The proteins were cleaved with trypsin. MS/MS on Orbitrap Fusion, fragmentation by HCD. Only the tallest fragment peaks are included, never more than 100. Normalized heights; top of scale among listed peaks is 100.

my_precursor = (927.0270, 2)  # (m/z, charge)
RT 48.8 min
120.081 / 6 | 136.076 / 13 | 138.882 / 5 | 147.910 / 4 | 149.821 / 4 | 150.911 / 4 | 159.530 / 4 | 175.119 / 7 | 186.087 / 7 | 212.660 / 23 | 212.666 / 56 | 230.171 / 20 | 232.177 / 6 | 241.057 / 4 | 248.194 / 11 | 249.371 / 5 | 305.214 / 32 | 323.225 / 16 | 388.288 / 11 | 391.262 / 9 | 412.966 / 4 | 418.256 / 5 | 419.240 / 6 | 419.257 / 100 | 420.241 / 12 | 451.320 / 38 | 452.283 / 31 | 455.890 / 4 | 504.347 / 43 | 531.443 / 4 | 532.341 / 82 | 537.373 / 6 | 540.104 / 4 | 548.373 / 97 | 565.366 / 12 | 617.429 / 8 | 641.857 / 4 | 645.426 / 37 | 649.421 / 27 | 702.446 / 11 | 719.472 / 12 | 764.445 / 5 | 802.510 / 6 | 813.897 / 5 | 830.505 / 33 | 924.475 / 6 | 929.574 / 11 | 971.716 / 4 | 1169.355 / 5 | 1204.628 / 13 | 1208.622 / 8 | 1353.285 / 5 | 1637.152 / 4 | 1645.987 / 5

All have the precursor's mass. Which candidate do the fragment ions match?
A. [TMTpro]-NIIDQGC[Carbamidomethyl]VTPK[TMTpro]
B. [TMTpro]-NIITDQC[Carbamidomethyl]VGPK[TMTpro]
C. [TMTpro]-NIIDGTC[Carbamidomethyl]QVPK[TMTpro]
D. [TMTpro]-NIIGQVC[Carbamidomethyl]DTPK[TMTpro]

D = [TMTpro]-NIIGQVC[Carbamidomethyl]DTPK[TMTpro].

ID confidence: 99%
Identified fragments: 186.087 = internal-GQ, 305.214 = whole tag, 391.262 = a1, 419.257 = b1, 451.320 = y1, 504.347 = a2, 532.341 = b2, 548.373 = y2, 617.429 = a3, 645.426 = b3, 649.421 = y3, 702.446 = b4, 764.445 = y4, 802.510 = a5, 830.505 = b5, 924.475 = y5, 929.574 = b6, 1204.628 = b8, 1208.622 = y8